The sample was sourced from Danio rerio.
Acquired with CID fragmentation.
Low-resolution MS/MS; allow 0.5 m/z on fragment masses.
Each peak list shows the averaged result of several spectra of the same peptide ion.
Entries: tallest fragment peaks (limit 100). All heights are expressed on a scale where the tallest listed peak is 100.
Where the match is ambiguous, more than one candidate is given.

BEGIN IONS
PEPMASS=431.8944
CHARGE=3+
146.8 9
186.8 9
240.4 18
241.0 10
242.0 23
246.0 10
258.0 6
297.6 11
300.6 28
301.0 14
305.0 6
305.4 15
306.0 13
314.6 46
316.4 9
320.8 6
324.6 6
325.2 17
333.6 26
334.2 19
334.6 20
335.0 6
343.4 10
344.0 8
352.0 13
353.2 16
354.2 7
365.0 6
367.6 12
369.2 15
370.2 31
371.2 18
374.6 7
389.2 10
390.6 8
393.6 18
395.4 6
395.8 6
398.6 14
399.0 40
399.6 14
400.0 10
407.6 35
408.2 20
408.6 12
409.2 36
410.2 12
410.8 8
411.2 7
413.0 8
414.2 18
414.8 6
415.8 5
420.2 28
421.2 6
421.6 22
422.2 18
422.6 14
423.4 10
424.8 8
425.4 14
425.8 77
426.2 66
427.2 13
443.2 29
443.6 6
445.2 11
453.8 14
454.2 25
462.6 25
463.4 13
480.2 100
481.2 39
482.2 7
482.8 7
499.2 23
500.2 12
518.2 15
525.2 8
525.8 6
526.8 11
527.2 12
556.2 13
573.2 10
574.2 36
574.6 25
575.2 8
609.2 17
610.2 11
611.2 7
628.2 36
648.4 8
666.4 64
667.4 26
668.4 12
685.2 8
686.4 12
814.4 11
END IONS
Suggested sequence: KLQEEGEAYVK, almost certain, 99%
Modified residues: none
Theoretical neutral mass: 1292.6612 Da
Bonds covered: 8 of 10
Stretches of unproven order: K1-L2, Y9-V10
Ion assignments: y3 409.2, y4 480.2, y5 609.2, y5^2 305.0, y6 666.4, y6^2 333.6, y8^2 462.6, y9^2 526.8, b3 370.2, b4 499.2, b5 628.2, b5^2 314.6, b6 685.2, b6^2 343.4, b7 814.4, b7^2 407.6, b8^2 443.2, b10^2 574.2, y6-18^2 324.6, y7^2 or b7-18^2 398.6, prec-18^3 425.8, y3 iso1 410.2, y4 iso1 481.2, y6 iso1 667.4